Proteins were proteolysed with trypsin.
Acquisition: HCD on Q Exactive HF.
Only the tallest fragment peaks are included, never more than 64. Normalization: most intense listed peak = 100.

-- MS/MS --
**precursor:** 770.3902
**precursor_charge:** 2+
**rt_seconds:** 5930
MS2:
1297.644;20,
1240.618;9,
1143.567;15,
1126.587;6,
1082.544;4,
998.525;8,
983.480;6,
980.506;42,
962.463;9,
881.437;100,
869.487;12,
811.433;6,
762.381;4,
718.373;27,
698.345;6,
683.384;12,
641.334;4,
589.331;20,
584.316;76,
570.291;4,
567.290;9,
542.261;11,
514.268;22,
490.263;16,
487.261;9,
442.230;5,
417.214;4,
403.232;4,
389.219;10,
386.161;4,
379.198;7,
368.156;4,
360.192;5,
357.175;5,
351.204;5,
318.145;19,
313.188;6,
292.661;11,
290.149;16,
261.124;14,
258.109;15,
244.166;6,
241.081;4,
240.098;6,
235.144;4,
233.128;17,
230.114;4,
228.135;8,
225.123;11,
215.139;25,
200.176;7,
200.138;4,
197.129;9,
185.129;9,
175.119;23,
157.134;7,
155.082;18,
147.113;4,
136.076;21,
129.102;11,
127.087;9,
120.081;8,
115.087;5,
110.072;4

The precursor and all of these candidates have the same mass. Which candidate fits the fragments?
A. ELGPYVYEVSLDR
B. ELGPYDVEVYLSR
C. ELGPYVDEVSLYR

Choose A, ELGPYVYEVSLDR. Count of matched b and y ions: 11 for A, 5 for B and 6 for C.

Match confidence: 99%
Annotated peaks: 175.12 [y1], 290.15 [y2], 403.23 [y3], 490.26 [y4], 589.33 [y5], 718.37 [y6], 881.44 [y7], 980.51 [y8], 1143.57 [y9], 1240.62 [y10], 1297.64 [y11], 225.12 [b2-H2O], 379.20 [b4-H2O], 542.26 [b5-H2O], 641.33 [b6-H2O], 215.14 [a2], 127.09 [int. GP-CO], 155.08 [int. GP], 233.13 [int. PY-CO], 261.12 [int. PY], 318.15 [int. GPY], 360.19 [int. PYV], 417.21 [int. GPYV], 136.08 [imm(Y)]